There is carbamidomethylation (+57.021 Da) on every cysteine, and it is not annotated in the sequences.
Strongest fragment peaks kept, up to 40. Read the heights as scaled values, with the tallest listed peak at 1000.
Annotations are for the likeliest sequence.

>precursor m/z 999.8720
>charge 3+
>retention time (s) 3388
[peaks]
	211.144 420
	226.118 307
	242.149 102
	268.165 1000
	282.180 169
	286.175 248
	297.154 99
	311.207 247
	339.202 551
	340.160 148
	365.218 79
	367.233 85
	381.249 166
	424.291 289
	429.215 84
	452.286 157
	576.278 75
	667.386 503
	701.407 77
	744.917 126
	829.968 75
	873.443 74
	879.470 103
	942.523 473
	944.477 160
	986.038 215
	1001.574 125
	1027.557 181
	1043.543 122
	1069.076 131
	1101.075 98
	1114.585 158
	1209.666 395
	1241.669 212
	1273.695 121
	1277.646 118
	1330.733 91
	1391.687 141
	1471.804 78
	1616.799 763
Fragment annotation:
667.386 y5
879.470 y7 +PD
701.407 y12 2+
744.917 y13 2+ +S
829.968 y15 2+ +AV
942.523 y17 2+ +PQ
986.038 y18 2+ +S
211.144 b2 +LP
381.249 b4 +LG
452.286 b5 +A
1471.804 y13-NH3
424.291 a5
226.118 internal-GAP
242.149 internal-LGA
268.165 internal-PLG
282.180 internal-PAL
297.154 internal-PQA
339.202 internal-PLGA
367.233 internal-PGLV
429.215 internal-PALM[+15.9949]
Potential peptides: {"LPLGAPALM[+15.9949]M[+15.9949]SPQAVSPGLVRPDLLHER": "90%"}
Molecular formula: C132H221N37O38S2
Calculated mass: 2996.5940 Da
Mass error: +0.1 ppm
Matched intensity: 58%
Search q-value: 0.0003
Measured neutral mass: 2996.594 Da
Order not fixed by the main ion series: L1-P2, L3-G4, P6-M10, P12-Q13, A14-V15, P17-R21, P22-D23, L24-R28

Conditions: Proteolysis was carried out with trypsin. MS/MS fragmentation: HCD.